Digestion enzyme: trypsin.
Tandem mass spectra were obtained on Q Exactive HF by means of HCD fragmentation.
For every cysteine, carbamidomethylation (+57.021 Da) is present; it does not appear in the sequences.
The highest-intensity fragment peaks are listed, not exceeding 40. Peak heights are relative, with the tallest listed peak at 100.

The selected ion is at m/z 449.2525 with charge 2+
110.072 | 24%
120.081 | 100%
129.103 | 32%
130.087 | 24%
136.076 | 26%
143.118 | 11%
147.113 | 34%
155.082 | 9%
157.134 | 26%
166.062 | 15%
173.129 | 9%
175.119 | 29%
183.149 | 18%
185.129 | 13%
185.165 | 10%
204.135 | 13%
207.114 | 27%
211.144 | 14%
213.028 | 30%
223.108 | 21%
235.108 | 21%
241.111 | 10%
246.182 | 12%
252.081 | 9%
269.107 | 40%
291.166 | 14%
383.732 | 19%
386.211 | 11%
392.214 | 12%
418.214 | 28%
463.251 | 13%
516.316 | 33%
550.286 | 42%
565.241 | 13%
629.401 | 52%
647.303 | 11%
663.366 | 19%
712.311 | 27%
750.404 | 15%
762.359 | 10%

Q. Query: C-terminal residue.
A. R, arginine.

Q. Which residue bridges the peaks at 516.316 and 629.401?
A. Gap: 113.085 | Match: leucine or isoleucine (L/I) | Residue mass: 113.084

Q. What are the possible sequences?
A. MHILVER [very strong]

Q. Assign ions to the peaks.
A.
imm H: 110.072
y1+: 175.119
a2+: 241.111
b2+: 269.107
y6++: 383.732
y4+: 516.316
y5+: 629.401

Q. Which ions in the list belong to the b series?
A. b2.